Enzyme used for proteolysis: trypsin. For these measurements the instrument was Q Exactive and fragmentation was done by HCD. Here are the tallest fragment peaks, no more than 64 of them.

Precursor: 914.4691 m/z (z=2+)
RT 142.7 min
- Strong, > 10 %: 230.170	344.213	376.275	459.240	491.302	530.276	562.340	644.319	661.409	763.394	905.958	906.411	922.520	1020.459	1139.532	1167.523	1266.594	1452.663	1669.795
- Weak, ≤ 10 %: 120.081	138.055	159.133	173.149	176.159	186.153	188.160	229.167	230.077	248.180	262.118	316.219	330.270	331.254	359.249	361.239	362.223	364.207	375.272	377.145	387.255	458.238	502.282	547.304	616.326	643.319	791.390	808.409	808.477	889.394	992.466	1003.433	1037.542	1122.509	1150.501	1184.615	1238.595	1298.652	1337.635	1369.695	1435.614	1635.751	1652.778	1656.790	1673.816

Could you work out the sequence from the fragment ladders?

From precursor m/z 914.4691 and charge 2+, the neutral mass comes to 1826.924 Da.

y ladder, starting at 19.018 for water plus a proton, read from the C-terminus:
y1 376.275: +357.257 = K(+229.16)
y2 491.302: +115.027 = D
y3 562.340: +71.038 = A
y4 661.409: +99.069 = V
y5 808.477: +147.068 = F
y6 922.520: +114.043 = N
y7 1037.542: +115.022 = D
y8 1184.615: +147.073 = F
y9 1298.652: +114.037 = N
y10 1369.695: +71.043 = A
From the final y ion to the whole peptide (MH+): 458.24 = a gap, perhaps D + N, after taking off the terminal +229.16

Reading the b ions from the N-terminus, with a proton (1.007) as the start:
b1 344.213: +343.206 = N with the terminal +229.16
b2 459.240: +115.027 = D
b3 530.276: +71.036 = A
b4 644.319: +114.043 = N
b5 791.390: +147.071 = F
b6 906.411: +115.021 = D
b7 1020.459: +114.048 = N
b8 1167.523: +147.064 = F
b9 1266.594: +99.071 = V
b10 1337.635: +71.041 = A
b11 1452.663: +115.028 = D
Delta mass, final b ion to full peptide (MH+ minus water): 357.26 = K(+229.16)

[TMT6plex]-NDANFDNFVADK[TMT6plex] is the matched peptide, and its calculated mass is 1826.920 Da.

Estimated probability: 99%
Interpreted peaks:
| m/z | ion |
|---|---|
| 120.081 | imm. F |
| 230.077 | int DN |
| 230.170 | tag ion |
| 262.118 | int NF |
| 316.219 | a1 |
| 344.213 | b1 |
| 359.249 | y1-NH3 |
| 376.275 | y1 |
| 377.145 | int NFD |
| 459.240 | b2 |
| 491.302 | y2 |
| 502.282 | a3 |
| 530.276 | b3 |
| 562.340 | y3 |
| 616.326 | a4 |
| 644.319 | b4 |
| 661.409 | y4 |
| 763.394 | a5 |
| 791.390 | b5 |
| 808.477 | y5 |
| 889.394 | b6-NH3 |
| 905.958 | parent-NH3++ |
| 906.411 | b6 |
| 922.520 | y6 |
| 992.466 | a7 |
| 1003.433 | b7-NH3 |
| 1020.459 | b7 |
| 1037.542 | y7 |
| 1139.532 | a8 |
| 1150.501 | b8-NH3 |
| 1167.523 | b8 |
| 1184.615 | y8 |
| 1238.595 | a9 |
| 1266.594 | b9 |
| 1298.652 | y9 |
| 1337.635 | b10 |
| 1369.695 | y10 |
| 1452.663 | b11 |